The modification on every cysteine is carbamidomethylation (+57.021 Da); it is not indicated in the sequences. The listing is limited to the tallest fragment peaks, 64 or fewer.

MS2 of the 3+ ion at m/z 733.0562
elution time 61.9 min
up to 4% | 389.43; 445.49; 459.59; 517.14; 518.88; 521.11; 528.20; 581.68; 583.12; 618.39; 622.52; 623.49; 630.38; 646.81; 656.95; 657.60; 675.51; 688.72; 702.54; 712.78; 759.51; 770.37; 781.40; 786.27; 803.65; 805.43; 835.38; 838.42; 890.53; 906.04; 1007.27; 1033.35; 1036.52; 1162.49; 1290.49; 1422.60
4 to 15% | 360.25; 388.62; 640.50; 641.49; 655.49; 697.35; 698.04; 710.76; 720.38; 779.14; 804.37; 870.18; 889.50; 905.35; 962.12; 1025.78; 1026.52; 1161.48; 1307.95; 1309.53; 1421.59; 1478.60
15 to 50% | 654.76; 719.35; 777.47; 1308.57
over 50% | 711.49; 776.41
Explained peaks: 719.35 = y6; 360.25 = y6^2; 776.41 = y7 +G; 388.62 = y7^2; 889.50 = y8 +L; 1036.52 = y9 +F; 518.88 = y9^2; 618.39 = y11^2 +AQ; 646.81 = y12^2 +G; 697.35 = y13^2 +T; 779.14 = y14^2 +Y; 528.20 = b5; 641.49 = b6 +L; 804.37 = b7 +Y; 905.35 = b8 +T; 517.14 = b10^2 +GA; 1161.48 = b11 +Q; 1308.57 = b12 +F; 654.76 = b12^2; 1421.59 = b13 +L; 711.49 = b13^2; 1478.60 = b14 +G; 962.12 = b18^2; 786.27 = b7-H2O; 720.38 = y6 M+1; 777.47 = y7 M+1; 805.43 = b7 M+1; 890.53 = y8 M+1; 1162.49 = b11 M+1; 1309.53 = b12 M+1; 1422.60 = b13 M+1
Suggested sequence: LAN(+0.98)DLLYTGAQFLGPYALQK
Confidence in the match: high
Mods: deamidation on N3
Formula: C103H157N23O30
Monoisotopic mass: 2196.1467 Da
Error: +0.0 ppm
Intensity explained: 82%
Backbone bonds with an ion: 11 of 19
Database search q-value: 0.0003
Observed mass: 2196.147 Da

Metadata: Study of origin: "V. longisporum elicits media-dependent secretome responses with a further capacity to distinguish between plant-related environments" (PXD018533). The sample under study is from Verticillium longisporum. Conditions of this sample: strain: Vl43; material: culture supernatant (exoproteome); medium: simulated xylem medium; time: 4 days in test medium after 4 days pre-culture. For digestion, trypsin was used. Acquired on LTQ Orbitrap Velos with CID. Low-resolution MS/MS; allow 0.5 m/z on fragment masses.